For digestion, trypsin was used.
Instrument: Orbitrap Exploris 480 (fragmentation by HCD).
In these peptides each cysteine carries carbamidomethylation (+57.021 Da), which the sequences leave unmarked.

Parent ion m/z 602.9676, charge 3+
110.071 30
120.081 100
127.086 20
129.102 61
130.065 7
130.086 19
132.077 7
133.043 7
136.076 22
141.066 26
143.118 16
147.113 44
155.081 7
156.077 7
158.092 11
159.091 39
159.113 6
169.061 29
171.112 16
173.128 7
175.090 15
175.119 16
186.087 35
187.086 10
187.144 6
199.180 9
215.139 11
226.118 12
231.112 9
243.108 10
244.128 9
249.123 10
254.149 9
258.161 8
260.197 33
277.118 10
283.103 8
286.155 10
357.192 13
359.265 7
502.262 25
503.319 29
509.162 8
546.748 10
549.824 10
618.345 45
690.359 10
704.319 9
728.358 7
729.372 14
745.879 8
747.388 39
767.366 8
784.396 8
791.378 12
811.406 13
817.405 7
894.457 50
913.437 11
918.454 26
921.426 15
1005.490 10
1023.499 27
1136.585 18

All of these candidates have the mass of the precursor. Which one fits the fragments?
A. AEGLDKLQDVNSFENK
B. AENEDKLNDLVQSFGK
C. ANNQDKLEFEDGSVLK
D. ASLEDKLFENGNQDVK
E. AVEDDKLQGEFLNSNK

The answer is C. The number of matched b and y ions is 1 for A, 1 for B, 14 for C, 1 for D and 2 for E.

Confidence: very high, 99%
Annotated peaks: 120.081 -> imm(F); 129.102 -> y1-H2O+; 130.086 -> y1-NH3+; 147.113 -> y1+; 158.092 -> a2+; 169.061 -> b2-NH3+; 186.087 -> b2+; 215.139 -> y4-NH3++; 243.108 -> internal-NQ; 244.128 -> internal-DK; 249.123 -> internal-EF-CO; 260.197 -> y2+; 277.118 -> internal-EF; 283.103 -> b3-NH3+; 359.265 -> y3+; 503.319 -> y5+; 618.345 -> y6+; 690.359 -> y12++; 729.372 -> y7-H2O+; 747.388 -> y7+; 767.366 -> b7-NH3+; 784.396 -> b7+; 811.406 -> y14++; 894.457 -> y8+; 913.437 -> b8+; 1005.490 -> y9-H2O+; 1023.499 -> y9+; 1136.585 -> y10+